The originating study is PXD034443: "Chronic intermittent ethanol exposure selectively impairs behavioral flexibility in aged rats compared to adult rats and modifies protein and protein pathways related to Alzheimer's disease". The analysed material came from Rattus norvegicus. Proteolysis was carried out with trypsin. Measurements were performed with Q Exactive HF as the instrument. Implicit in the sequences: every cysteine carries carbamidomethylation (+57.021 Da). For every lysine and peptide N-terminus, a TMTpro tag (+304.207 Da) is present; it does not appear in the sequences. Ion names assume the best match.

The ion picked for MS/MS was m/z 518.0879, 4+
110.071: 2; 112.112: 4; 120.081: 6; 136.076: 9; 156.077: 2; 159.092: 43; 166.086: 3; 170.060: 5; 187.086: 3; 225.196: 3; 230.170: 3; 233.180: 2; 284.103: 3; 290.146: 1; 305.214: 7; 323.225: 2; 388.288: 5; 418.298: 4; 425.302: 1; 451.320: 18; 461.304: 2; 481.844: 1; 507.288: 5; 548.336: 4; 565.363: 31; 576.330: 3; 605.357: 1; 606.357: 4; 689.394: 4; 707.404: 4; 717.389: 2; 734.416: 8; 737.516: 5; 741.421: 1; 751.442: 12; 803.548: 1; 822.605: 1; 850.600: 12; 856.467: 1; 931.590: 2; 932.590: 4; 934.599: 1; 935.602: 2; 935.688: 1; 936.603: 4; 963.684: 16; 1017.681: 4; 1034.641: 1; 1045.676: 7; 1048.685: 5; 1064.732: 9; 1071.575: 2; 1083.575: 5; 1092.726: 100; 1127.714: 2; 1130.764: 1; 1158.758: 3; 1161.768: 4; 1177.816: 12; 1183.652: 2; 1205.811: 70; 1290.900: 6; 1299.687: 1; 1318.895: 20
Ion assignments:
451.32 → y1 +K
565.36 → y2 +N
751.44 → y3 +W
737.52 → b1 +K
850.60 → b2 +L
963.68 → b3 +L
1092.73 → b4 +E
1205.81 → b5 +L
1318.90 → b6 +L
548.34 → y2-NH3
734.42 → y3-NH3
822.61 → a2
935.69 → a3
1064.73 → a4
1177.82 → a5
1290.90 → a6
159.09 → W immonium
305.21 → intact tag
Proposed peptide: KLLELLWNK 0.99
PTMs: only the fixed ones | Elemental formula: C80[13C]21H168N16[15N]6O22 | Theoretical neutral mass: 2068.3230 Da | Share of listed intensity explained: 73% | Measured neutral mass: 2068.322 Da | Order not shown by the fragments: none